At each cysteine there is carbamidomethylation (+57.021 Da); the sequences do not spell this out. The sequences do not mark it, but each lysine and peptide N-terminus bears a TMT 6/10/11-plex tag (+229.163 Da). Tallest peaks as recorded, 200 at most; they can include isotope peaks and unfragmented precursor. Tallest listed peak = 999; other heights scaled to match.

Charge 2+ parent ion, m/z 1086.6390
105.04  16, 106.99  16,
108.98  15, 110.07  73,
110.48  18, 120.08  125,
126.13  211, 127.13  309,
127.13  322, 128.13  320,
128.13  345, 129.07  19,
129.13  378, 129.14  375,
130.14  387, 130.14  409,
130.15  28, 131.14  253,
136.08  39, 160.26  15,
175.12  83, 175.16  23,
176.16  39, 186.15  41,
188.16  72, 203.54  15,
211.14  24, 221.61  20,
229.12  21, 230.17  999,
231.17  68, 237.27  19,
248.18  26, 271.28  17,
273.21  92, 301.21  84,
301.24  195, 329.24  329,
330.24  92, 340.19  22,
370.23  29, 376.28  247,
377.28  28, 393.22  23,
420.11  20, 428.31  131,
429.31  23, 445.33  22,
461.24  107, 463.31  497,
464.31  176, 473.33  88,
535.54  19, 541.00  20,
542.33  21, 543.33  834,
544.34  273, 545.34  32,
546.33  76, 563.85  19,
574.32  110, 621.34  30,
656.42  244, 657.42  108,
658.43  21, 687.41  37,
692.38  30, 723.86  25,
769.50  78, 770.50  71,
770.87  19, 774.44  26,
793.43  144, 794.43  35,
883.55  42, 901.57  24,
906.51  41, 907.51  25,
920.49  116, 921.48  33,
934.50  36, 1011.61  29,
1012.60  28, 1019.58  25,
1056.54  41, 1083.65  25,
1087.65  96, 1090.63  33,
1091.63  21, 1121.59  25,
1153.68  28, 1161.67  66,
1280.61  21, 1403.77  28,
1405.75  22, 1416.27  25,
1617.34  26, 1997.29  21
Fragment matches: 230.17 -> whole tag, 543.33 -> b3, 463.31 -> y2, 130.14 -> tag reporter, 130.14 -> tag reporter, 129.13 -> tag reporter, 129.14 -> tag reporter, 128.13 -> tag reporter, 329.24 -> b1, 127.13 -> tag reporter, 128.13 -> tag reporter, 127.13 -> tag reporter, 544.34 -> b3 13C, 131.14 -> tag reporter, 376.28 -> y1, 656.42 -> b4, 126.13 -> tag reporter, 301.24 -> a1, 464.31 -> y2 13C, 793.43 -> y5, 428.31 -> b2, 657.42 -> b4 13C, 330.24 -> b1 13C, 769.50 -> b5, 770.50 -> b5 13C, 231.17 -> whole tag 13C, 1161.67 -> y9, 883.55 -> b6, 906.51 -> y6, 794.43 -> y5 13C, 1090.63 -> y8, 692.38 -> y4, 1011.61 -> b7, 1153.68 -> b9, 1403.77 -> y11, 130.15 -> tag reporter, 1012.60 -> b7 13C, 377.28 -> y1 13C, 907.51 -> y6 13C, 429.31 -> b2 13C, 229.12 -> int. DL, 1091.63 -> y8 13C
ID: VVDLLNQAALITNDSK (confidence 99%)
Modified residues: only the fixed ones; Molecular formula: C90[13C]8H168N22[15N]2O30; Intensity explained: 79%; Backbone bonds with an ion: 14 of 15; Protein: Symplekin (Sympk, Q80X82); Protein positions: 36-51; Taxon: Mus musculus; Neutral mass: 2171.263 Da; Residues whose order the peaks leave open: N13-D14

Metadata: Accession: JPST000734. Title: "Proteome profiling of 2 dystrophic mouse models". organism=Mus musculus. Conditions of this sample: strain: C57BL/6 background; material: tibialis anterior muscle; health: mixed: healthy and Duchenne muscular dystrophy models; time: 80 weeks of age; multiplexed genotypes: wild type, mdx, mdx52 (3 mice each); fraction: IEF fraction 27. Proteins were subjected to digestion with trypsin. Instrument and fragmentation method: Q Exactive, HCD.